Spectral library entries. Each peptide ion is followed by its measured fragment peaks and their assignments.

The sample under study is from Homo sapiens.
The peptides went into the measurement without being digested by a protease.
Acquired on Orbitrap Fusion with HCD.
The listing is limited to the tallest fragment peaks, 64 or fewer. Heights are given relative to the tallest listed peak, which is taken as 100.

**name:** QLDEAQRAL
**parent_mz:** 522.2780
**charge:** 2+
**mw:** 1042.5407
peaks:
83.060 [7.86]
84.044 [18.90] Imm-E-H2O
84.081 [13.99]
86.096 [40.20] Imm-L/I
87.055 [3.51]
88.039 [5.82] Imm-D
91.057 [5.05]
101.071 [12.63] a1
102.055 [7.10] Imm-E
110.071 [5.63]
129.066 [5.65]
129.102 [16.33]
132.102 [9.40] y1
136.076 [4.40]
141.066 [3.82]
149.045 [3.57]
157.133 [9.61]
167.055 [8.80]
169.134 [9.20]
173.128 [24.39]
173.481 [9.48]
196.144 [25.99]
197.128 [28.21]
200.103 [4.07] internal-AQ
201.123 [7.93]
203.139 [3.60] y2
214.155 [16.46] a2
217.082 [4.05] internal-DE-CO
224.139 [8.60] b2-H2O
225.123 [7.94] b2-NH3
242.150 [6.85] b2
245.077 [15.33] internal-DE
268.141 [5.02]
299.062 [18.43]
300.062 [27.89]
301.059 [22.19]
316.114 [5.46] internal-DEA
339.165 [4.17] b3-H2O
340.150 [8.01] b3-NH3
346.973 [3.56]
359.240 [16.87] y3
417.034 [3.92]
418.035 [8.89]
456.730 [8.62] b8^2
462.240 [3.84]
469.193 [4.04] b4-NH3
473.286 [3.65]
487.298 [18.20] y4
504.764 [4.25]
506.106 [11.26]
511.253 [4.12]
512.723 [4.35]
512.769 [9.52]
513.272 [100.00] prec-H2O^2
558.336 [37.80] y5
669.366 [5.54] y6-H2O
687.378 [23.48] y6
802.405 [50.28] y7
817.417 [5.28]
824.389 [4.31] b7-NH3
841.413 [6.00] b7
842.413 [14.93]
895.427 [6.00] b8-NH3
915.489 [3.86] y8
Confidence: firm, 99%

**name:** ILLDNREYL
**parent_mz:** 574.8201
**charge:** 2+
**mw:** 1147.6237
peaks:
84.044 [8.14] Imm-E-H2O
86.096 [37.40] Imm-L/I
102.055 [16.21] Imm-E
112.087 [2.68] Imm-R-NH3
118.086 [23.73]
120.081 [15.86]
136.076 [2.81] Imm-Y
173.486 [3.15]
181.061 [3.40]
183.113 [12.09]
185.056 [4.92]
199.072 [2.28]
199.181 [20.20] a2
217.082 [14.34]
225.171 [8.07]
227.176 [13.55] b2
229.119 [35.57]
233.165 [2.67]
245.077 [37.79]
247.129 [10.03]
253.166 [5.39]
270.193 [4.41]
284.124 [3.50]
344.146 [8.80]
358.161 [3.91]
362.156 [18.76]
376.187 [2.63]
381.225 [3.52]
394.228 [6.17]
398.252 [14.09]
451.741 [8.02]
475.241 [5.29]
482.273 [6.34]
499.300 [16.64]
502.264 [5.47]
505.231 [2.48]
508.798 [3.22]
509.273 [4.27] b8^2
510.268 [8.39]
516.262 [40.62]
527.295 [47.34]
565.797 [15.56]
581.269 [2.71]
622.309 [3.11]
629.341 [5.98]
646.368 [20.23]
657.337 [6.09]
674.363 [64.40]
694.353 [13.66] y5
742.424 [3.59]
759.451 [31.37]
787.447 [82.52]
790.473 [3.45]
791.475 [4.41]
804.473 [2.34]
809.379 [13.88] y6
830.489 [8.79]
854.473 [2.92] b7
885.448 [7.06]
902.473 [100.00]
922.463 [37.82] y7
1003.521 [6.76]
1031.516 [62.40]
1035.548 [8.03] y8
Confidence: firm, 99%

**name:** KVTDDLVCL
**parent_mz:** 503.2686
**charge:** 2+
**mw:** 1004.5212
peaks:
84.044 [3.79]
84.081 [28.83] Imm-K-NH3
86.096 [88.67] Imm-L/I
87.055 [4.00]
110.071 [9.35]
118.086 [10.58]
120.081 [27.56]
129.102 [29.10]
132.102 [62.60] y1
136.076 [3.36]
143.118 [4.07]
157.134 [25.95]
159.113 [3.59]
172.079 [15.62]
173.129 [36.94] internal-VT-CO
183.113 [3.25] internal-VT-H2O
183.149 [6.79]
185.129 [14.33]
186.124 [7.06]
187.144 [4.14]
189.106 [12.43]
200.176 [5.25] a2
201.124 [13.78] internal-VT
203.085 [3.97] internal-VC
215.139 [3.38]
218.085 [9.71]
223.156 [3.79]
229.119 [8.70] internal-DL
233.165 [3.26]
235.111 [84.13] y2
243.134 [4.02]
249.124 [3.12]
251.151 [3.10]
277.119 [3.14]
299.062 [4.77]
332.109 [14.55] internal-TDD
386.216 [7.52] b7^2
402.735 [14.78]
403.237 [14.93]
411.225 [11.84]
437.721 [13.59] b8^2
444.246 [5.27] b4
445.193 [8.18] internal-TDDL
445.255 [5.73]
494.274 [4.24]
541.262 [5.58] b5-H2O
544.262 [7.60]
545.331 [7.03]
558.340 [3.84]
559.273 [12.71] b5
561.304 [3.91]
581.366 [5.55]
644.361 [7.51] a6
654.346 [5.06] b6-H2O
672.356 [40.19] b6
674.373 [7.82]
687.383 [4.71]
743.429 [7.30] a7
753.414 [3.35] b7-H2O
771.424 [100.00] b7
804.461 [25.05]
821.441 [19.03]
874.434 [41.14] b8
888.493 [3.56]
Confidence: firm, 99%

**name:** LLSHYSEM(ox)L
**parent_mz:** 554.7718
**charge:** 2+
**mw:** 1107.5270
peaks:
84.044 [6.55] Imm-E-H2O
84.081 [10.34]
86.096 [100.00] Imm-L/I
110.071 [21.40] Imm-H
120.081 [4.91]
129.102 [9.81]
132.102 [15.85] y1
136.076 [12.56] Imm-Y
162.055 [10.83]
169.134 [3.26]
173.129 [6.25] internal-LS-CO
173.482 [11.05]
187.108 [4.07]
197.104 [5.32] internal-SH-CO
199.181 [33.68] a2
201.124 [3.25] internal-LS
207.088 [3.29] internal-SH-H2O
213.087 [4.17]
215.139 [11.85] y2-CH4SO
225.098 [21.99] internal-SH
227.176 [15.16] b2
233.132 [3.96]
275.139 [6.65]
279.138 [16.39] y2
301.130 [4.78] internal-HY
338.182 [4.03] internal-LSH
366.174 [4.32]
370.151 [3.55] internal-SHY-H2O
388.162 [12.93] internal-SHY
409.688 [9.90]
423.272 [4.15] a4
432.681 [3.41] y7-H2O^2
451.267 [7.59] b4
457.183 [3.90]
457.224 [5.87]
466.230 [3.26]
475.193 [3.43] internal-SHYS
480.218 [6.00] b8-H2O^2
489.223 [64.80] b8^2
501.246 [4.66] internal-LSHY
513.767 [4.10]
522.772 [27.34] prec-CH4SO^2
531.769 [4.43]
545.767 [20.90] prec-H2O^2
586.227 [4.23]
586.335 [5.43] a5
594.277 [5.18] y5-CH4SO
604.235 [4.65]
614.329 [9.24] b5
683.351 [3.76] b6-H2O
701.361 [7.39] b6
717.321 [5.51]
751.269 [13.35]
812.391 [9.51] b7-H2O
817.439 [16.29]
818.365 [10.92] y7-CH4SO
830.402 [33.14] b7
864.352 [7.80] y7-H2O
882.363 [13.85] y7
913.437 [3.33] b8-CH4SO
930.522 [3.56]
931.450 [4.04] y8-CH4SO
977.437 [25.33] b8
995.448 [4.54] y8
Confidence: firm, 99%

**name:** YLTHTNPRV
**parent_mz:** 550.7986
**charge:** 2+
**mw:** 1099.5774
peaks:
84.045 [10.63]
84.081 [49.71]
86.097 [49.02] Imm-L/I
87.713 [5.05]
91.055 [5.40]
101.071 [4.49]
110.072 [53.03] Imm-H
118.087 [4.67] y1
129.103 [37.94]
136.076 [100.00] Imm-Y
138.055 [4.53]
167.057 [6.14]
167.094 [7.01]
173.480 [19.45]
183.114 [5.02]
195.089 [8.44]
195.114 [5.27]
197.166 [4.77]
221.104 [6.34] internal-TH-H2O
228.135 [6.23]
229.120 [7.53]
237.135 [7.48]
239.097 [20.15]
239.116 [31.98] internal-TH
239.152 [4.67]
249.162 [58.93] a2
257.163 [8.89] y2-NH3
272.173 [7.95]
277.157 [18.84] b2
299.064 [5.57]
312.667 [7.68]
340.165 [6.11] internal-THT
344.249 [4.43]
353.196 [21.60] y6-H2O^2
354.216 [19.79] y3-NH3
362.202 [21.62] y6^2
363.192 [6.24]
371.243 [18.15] y3
378.205 [5.21] b3
386.217 [4.75]
394.711 [4.74]
403.720 [26.06] y7-H2O^2
412.726 [48.20] y7^2
460.262 [6.16] y8-H2O^2
469.265 [11.17] y8^2
485.286 [19.54] y4
487.267 [31.29]
492.259 [8.26] b8^2
501.267 [16.89]
510.286 [7.04]
541.795 [39.76] prec-H2O^2
544.671 [4.49]
545.272 [4.75]
586.336 [74.82] y5
596.318 [6.05]
616.316 [5.12] b5
624.325 [8.00]
707.360 [4.97]
723.396 [45.95] y6
725.373 [15.18]
824.444 [73.46] y7
855.506 [5.00]
956.695 [4.73]
1064.011 [4.45]
Confidence: firm, 99%

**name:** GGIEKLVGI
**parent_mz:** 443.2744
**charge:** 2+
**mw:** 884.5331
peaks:
75.055 [1.47]
84.081 [11.70] Imm-K-NH3
86.096 [100.00] Imm-L/I
87.055 [3.72] a2
115.050 [3.56] b2
118.086 [2.18]
120.081 [1.18]
129.102 [15.47] internal-VG-CO
132.102 [19.78] y1
143.118 [27.71]
157.097 [1.84] internal-VG
171.113 [4.51] y2-H2O
173.484 [1.59]
183.113 [1.42]
183.149 [1.36]
185.165 [3.75] internal-LV-CO
189.123 [36.62] y2
197.165 [1.53]
200.139 [3.46] a3
213.160 [2.74] internal-LV
215.139 [1.53] internal-IE-CO
219.134 [3.05]
222.124 [1.44]
224.176 [1.53]
228.134 [10.00] b3
240.134 [11.02] internal-EK-H2O
243.134 [1.81] internal-IE
258.145 [6.06] internal-EK
270.181 [2.09] y3-H2O
288.192 [4.63] y3
315.167 [1.20]
329.182 [1.81] a4
335.209 [2.46]
341.255 [1.79] internal-KLV
353.219 [4.29] internal-IEK-H2O
357.177 [5.76] b4
357.214 [1.75]
369.250 [1.94]
371.229 [9.08] internal-IEK
386.253 [12.37] y7^2
398.277 [1.82] internal-KLVG
401.276 [1.42] y4
420.271 [1.57]
424.292 [1.19]
434.270 [2.43] prec-H2O^2
452.287 [2.55]
470.297 [4.72] internal-EKLV
485.272 [2.32] b5
527.320 [1.44]
529.371 [12.07] y5
570.362 [1.46] a6
580.346 [5.35] b6-H2O
583.382 [1.25]
598.356 [13.01] b6
640.403 [4.08] y6-H2O
655.376 [1.84]
658.414 [33.52] y6
667.450 [3.01]
669.429 [1.32] a7
679.413 [2.04] b7-H2O
697.424 [37.50] b7
754.445 [15.70] b8
768.496 [1.51]
771.497 [2.03] y7
Confidence: firm, 99%